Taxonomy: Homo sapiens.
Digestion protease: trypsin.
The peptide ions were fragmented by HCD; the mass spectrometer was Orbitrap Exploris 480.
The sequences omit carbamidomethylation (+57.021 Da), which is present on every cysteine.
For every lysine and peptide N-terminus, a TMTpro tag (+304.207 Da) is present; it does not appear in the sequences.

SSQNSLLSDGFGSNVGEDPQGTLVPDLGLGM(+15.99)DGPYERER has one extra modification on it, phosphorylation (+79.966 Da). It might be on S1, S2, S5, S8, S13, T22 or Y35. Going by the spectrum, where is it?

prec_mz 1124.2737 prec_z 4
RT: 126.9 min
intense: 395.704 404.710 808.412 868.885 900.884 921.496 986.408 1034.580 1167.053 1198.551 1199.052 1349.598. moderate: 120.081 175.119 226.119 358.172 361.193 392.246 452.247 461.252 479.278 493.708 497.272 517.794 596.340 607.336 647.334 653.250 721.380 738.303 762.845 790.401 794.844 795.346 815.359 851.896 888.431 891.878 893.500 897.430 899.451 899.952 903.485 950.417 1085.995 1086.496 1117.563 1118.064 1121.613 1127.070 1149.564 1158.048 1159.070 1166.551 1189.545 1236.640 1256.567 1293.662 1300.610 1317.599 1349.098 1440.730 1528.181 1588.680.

The peptide is SSQNSLLSDGFGSNVGEDPQGTLVPDLGLGM(+15.99)DGPY(+79.97)ERER; the site is Y35. Agreement with y7++ at 493.708, y15++ at 900.884 and y7 at 986.408 is found for Y35 but not for T22. A modification at Y35 accounts for y15++ at 900.884, y7 at 986.408 and y21++ at 1198.551, whereas one at S13 does not. Y35 accounts for y15++ at 900.884, y7 at 986.408 and y21++ at 1198.551, which S8 cannot do.

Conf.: 0.99
Annotation:
m/z 986.408: y7
m/z 921.496: b6
m/z 1199.052: y21++ 13C
m/z 1034.580: b7
m/z 900.884: y15++
m/z 808.412: b5
m/z 1198.551: y21++
m/z 1167.053: y21-CH4SO++ 13C
m/z 868.885: y15-CH4SO++
m/z 1349.598: y24++ 13C
m/z 790.401: b5-H2O
m/z 1166.551: y21-CH4SO++
m/z 120.081: imm F
m/z 1236.640: b9
m/z 607.336: b3
m/z 721.380: b4
m/z 493.708: y7++
m/z 795.346: y13++ 13C
m/z 596.340: internal PQGTLV
m/z 1121.613: b8
m/z 1349.098: y24++
m/z 1293.662: b10
m/z 1086.496: y19++ 13C
m/z 226.119: internal PQ
m/z 1440.730: b11
m/z 903.485: b6-H2O
m/z 794.844: y13++
m/z 175.119: y1
m/z 893.500: a6
m/z 653.250: y10++
m/z 738.303: y12++
m/z 1189.545: y21-H2O++
m/z 1085.995: y19++
m/z 891.878: y15-H2O++
m/z 392.246: b1
m/z 950.417: y16++
m/z 497.272: internal PQGTL
m/z 479.278: b2
m/z 762.845: y13-CH4SO++
m/z 358.172: internal GSNV
m/z 1588.680: y13